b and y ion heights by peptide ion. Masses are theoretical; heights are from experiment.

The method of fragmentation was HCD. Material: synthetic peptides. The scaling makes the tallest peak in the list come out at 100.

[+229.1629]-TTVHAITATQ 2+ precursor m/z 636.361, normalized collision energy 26
147.08 24 y(1)
248.12 44 y(2)
319.16 8 y(3)
370.22 100 b(5)(2+)
420.21 22 y(4)
426.76 74 b(6)(2+)
432.27 3 b(2)
477.28 80 b(7)(2+)
512.80 67 b(8)(2+)
531.33 18 b(3)
533.29 7 y(5)
563.33 74 b(9)(2+)
604.33 8 y(6)
668.39 33 b(4)
739.43 52 b(5)
741.39 3 y(7)
852.51 73 b(6)
953.56 22 b(7)
1024.60 23 b(8)
1125.65 8 b(9)

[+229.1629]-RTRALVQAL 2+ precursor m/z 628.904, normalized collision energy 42
132.10 58 y(1)
203.14 40 y(2)
331.20 9 y(3)
357.73 16 b(4)(2+)
386.27 27 b(1)
414.27 45 b(5)(2+)
463.81 69 b(6)(2+)
527.84 100 b(7)(2+)
563.36 31 b(8)(2+)
643.42 7 b(3)
770.49 15 y(7)
871.54 33 y(8)
926.61 11 b(6)

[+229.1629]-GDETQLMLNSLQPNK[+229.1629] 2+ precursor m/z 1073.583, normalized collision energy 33
376.28 24 y(1)
402.22 20 b(2)
490.32 6 y(2)
531.26 8 b(3)
587.37 100 y(3)
632.31 11 b(4)
715.43 17 y(4)
760.37 21 b(5)
873.45 34 b(6)
915.55 11 y(6)
1004.49 21 b(7)
1029.59 11 y(7)
1117.58 14 b(8)
1142.67 12 y(8)
1231.62 9 b(9)
1273.71 9 y(9)
1431.74 11 b(11)
1559.79 18 b(12)

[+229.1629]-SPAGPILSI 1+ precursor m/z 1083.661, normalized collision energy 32
219.13 2 y(2)
317.20 100 b(1)
332.22 6 y(3)
414.26 5 b(2)
485.29 82 b(3)
542.31 95 b(4)
599.38 11 y(6)
639.37 19 b(5)
670.41 2 y(7)
752.45 100 b(6)
767.47 94 y(8)
865.53 81 b(7)
952.57 33 b(8)

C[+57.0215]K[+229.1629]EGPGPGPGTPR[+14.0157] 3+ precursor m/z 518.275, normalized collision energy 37
189.13 26 y(1)
271.16 63 y(5)(2+)
286.19 18 y(2)
348.20 69 y(7)(2+)
376.71 11 y(8)(2+)
425.23 10 y(9)(2+)
444.26 31 y(4)
518.26 56 y(11)(2+)
541.31 99 y(5)
598.33 81 y(6)
695.38 100 y(7)
704.36 9 b(4)
752.40 61 y(8)
849.46 20 y(9)

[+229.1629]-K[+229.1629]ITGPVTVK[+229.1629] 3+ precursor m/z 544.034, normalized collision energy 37
294.22 18 b(1)(2+)
350.76 20 b(2)(2+)
376.28 100 y(1)
401.28 37 b(3)(2+)
429.79 38 b(4)(2+)
465.79 5 y(7)(2+)
475.34 29 y(2)
478.32 12 b(5)(2+)
522.34 31 y(8)(2+)
527.85 27 b(6)(2+)
576.39 42 y(3)
578.38 30 b(7)(2+)
627.91 8 b(8)(2+)
675.46 10 y(4)
772.51 13 y(5)
829.53 20 y(6)
858.58 8 b(4)
930.58 19 y(7)
1043.67 11 y(8)
1054.70 4 b(6)

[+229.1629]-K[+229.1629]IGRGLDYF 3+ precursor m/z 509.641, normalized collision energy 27
166.09 100 y(1)
294.22 33 b(1)(2+)
329.15 33 y(2)
599.89 50 b(7)(2+)
681.42 33 b(8)(2+)

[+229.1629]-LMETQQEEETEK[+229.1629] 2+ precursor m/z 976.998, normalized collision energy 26
343.25 84 b(1)
376.28 100 y(1)
474.29 52 b(2)
505.32 37 y(2)
603.34 98 b(3)
606.37 56 y(3)
704.39 49 b(4)
735.41 39 y(4)
832.44 45 b(5)
864.45 55 y(5)
960.50 34 b(6)
993.49 51 y(6)
1089.54 43 b(7)
1121.55 46 y(7)
1218.59 31 b(8)
1249.61 38 y(8)
1347.63 49 b(9)
1350.66 81 y(9)
1448.68 23 b(10)
1479.70 47 y(10)
1577.72 51 b(11)
1610.74 59 y(11)

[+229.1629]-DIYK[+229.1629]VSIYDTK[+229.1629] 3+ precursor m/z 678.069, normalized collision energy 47
345.20 100 b(1)
376.28 21 y(1)
458.28 36 b(2)
477.32 43 y(2)
489.80 17 b(4)(2+)
539.34 6 b(5)(2+)
582.86 9 b(6)(2+)
592.35 10 y(3)
621.34 24 b(3)
755.41 8 y(4)
778.44 2 b(9)(2+)
868.50 2 y(5)
955.53 5 y(6)
978.60 3 b(4)
1054.60 2 y(7)
1077.67 1 b(5)

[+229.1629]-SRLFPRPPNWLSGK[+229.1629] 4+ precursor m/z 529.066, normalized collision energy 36
237.16 11 b(2)(2+)
260.67 3 y(3)(2+)
293.70 1 b(3)(2+)
367.23 4 b(4)(2+)
376.28 17 y(1)
394.24 1 b(8)(3+)
432.26 12 b(9)(3+)
433.30 29 y(2)
473.30 3 b(2)
493.81 4 b(6)(2+)
494.28 17 b(10)(3+)
509.96 1 y(11)(3+)
520.33 100 y(3)
531.98 14 b(11)(3+)
560.99 5 b(12)(3+)
564.32 4 y(8)(2+)
580.00 2 b(13)(3+)
590.86 2 b(8)(2+)
633.41 17 y(4)
642.37 2 y(9)(2+)
647.88 15 b(9)(2+)
690.90 12 y(10)(2+)
740.92 13 b(10)(2+)
764.44 4 y(11)(2+)
797.46 6 b(11)(2+)
819.49 6 y(5)
820.98 7 y(12)(2+)
840.98 2 b(12)(2+)
869.49 4 b(13)(2+)
1127.64 2 y(8)

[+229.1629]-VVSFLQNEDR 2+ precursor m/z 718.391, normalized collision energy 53
175.12 100 y(1)
290.15 27 y(2)
329.24 81 b(1)
419.19 3 y(3)
428.31 45 b(2)
515.34 65 b(3)
533.23 4 y(4)
661.29 2 y(5)
662.41 18 b(4)
774.37 1 y(6)
775.49 3 b(5)
921.44 1 y(7)

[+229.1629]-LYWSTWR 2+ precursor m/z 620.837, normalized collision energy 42
175.12 100 y(1)
343.25 82 b(1)
361.20 19 y(2)
462.25 9 y(3)
506.32 73 b(2)
549.28 13 y(4)
692.40 25 b(3)
735.36 12 y(5)
779.43 26 b(4)
880.48 7 b(5)
898.42 16 y(6)

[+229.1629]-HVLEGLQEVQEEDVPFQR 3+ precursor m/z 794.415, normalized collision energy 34
175.12 13 y(1)
233.65 1 b(2)(2+)
274.15 2 y(4)(2+)
290.19 5 b(3)(2+)
303.18 5 y(2)
354.72 8 b(4)(2+)
367.23 18 b(1)
383.23 56 b(5)(2+)
439.77 16 b(6)(2+)
450.25 5 y(3)
466.30 27 b(2)
503.80 43 b(7)(2+)
547.30 100 y(4)
568.32 60 b(8)(2+)
579.38 20 b(3)
617.85 6 b(9)(2+)
646.37 39 y(5)
681.88 2 b(10)(2+)
708.42 19 b(4)
746.40 3 b(11)(2+)
761.39 13 y(6)
765.45 30 b(5)
868.44 3 b(13)(2+)
878.53 30 b(6)
890.44 15 y(7)
1006.59 11 b(7)
1019.48 18 y(8)
1135.63 15 b(8)
1147.54 18 y(9)
1234.70 7 b(9)
1246.61 6 y(10)
1362.76 1 b(10)
1375.65 4 y(11)